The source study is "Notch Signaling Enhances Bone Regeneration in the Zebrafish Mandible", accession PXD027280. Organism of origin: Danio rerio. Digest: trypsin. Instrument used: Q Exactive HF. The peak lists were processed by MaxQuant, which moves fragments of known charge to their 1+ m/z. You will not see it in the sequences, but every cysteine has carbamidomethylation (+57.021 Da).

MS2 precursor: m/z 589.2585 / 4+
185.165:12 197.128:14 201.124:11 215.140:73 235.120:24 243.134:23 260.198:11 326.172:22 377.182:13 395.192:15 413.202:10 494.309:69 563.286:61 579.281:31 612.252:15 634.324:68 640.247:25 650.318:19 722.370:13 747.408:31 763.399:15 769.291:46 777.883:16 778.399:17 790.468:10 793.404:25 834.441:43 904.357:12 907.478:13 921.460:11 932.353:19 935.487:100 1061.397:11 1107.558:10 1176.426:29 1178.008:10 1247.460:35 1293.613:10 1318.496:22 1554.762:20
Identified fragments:
  260.198 y2 +IK
  494.309 y4 +PH
  907.478 y7 +EFH
  1107.558 y9 +AE
  1293.613 y11 +DA
  640.247 b5
  769.291 b6 +E
  932.353 b7 +Y
  1061.397 b8 +E
  1176.426 b9 +D
  1247.460 b10 +A
  1318.496 b11 +A
  612.252 a5
  904.357 a7
Leading candidate: SDHYHEYEDAAEEFHPHIK
Probability correct: 99%
Other possibilities: -
Calculated monoisotopic mass: 2353.0036 Da
Precursor mass error: +0.6 ppm
Intensity explained: 32%
Backbone bonds with an ion: 10 of 18
Protein match: Calsequestrin (casq1a, A0A0R4IKE0)
Order not fixed by the main ion series: S1-H5, E13-H15, P16-H17, I18-K19